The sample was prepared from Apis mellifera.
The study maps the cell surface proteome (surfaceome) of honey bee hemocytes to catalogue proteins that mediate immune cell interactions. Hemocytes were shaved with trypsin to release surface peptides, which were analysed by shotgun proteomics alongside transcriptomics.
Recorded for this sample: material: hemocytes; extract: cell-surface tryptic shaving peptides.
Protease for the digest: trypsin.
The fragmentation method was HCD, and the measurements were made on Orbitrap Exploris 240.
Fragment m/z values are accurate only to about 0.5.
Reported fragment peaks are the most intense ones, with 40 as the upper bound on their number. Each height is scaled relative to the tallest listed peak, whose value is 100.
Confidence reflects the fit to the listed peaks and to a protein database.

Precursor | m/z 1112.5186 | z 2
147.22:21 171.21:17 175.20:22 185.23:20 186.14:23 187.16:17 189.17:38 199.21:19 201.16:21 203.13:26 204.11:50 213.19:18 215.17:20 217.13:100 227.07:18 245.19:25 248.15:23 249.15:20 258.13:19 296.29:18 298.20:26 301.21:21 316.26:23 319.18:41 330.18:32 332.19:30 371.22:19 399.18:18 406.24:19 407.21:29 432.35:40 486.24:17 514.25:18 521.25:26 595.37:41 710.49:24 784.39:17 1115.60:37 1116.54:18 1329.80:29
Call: SELSDESFTINYQDYIATK
Chance of being right: 0.99
Modified residues: none | Calculated monoisotopic mass: 2223.0219 Da | Mass error: +0.3 ppm | Backbone bonds with an ion: 10 of 18 | Species: Apis mellifera | Residues the ladder does not order: S1-E2, S4-F8, T9-I10, N11-Q13
Peak identities: y1 at 147.22, y2 at 248.15, y3 at 319.18, y4 at 432.35, y5 at 595.37, y6 at 710.49, y9 at 1115.60, y11 at 1329.80, b2 at 217.13, b3 at 330.18, y3-18 at 301.21, b2-18 at 199.21, b4-18 at 399.18, b5-18 at 514.25, a2 at 189.17, y9 13C at 1116.54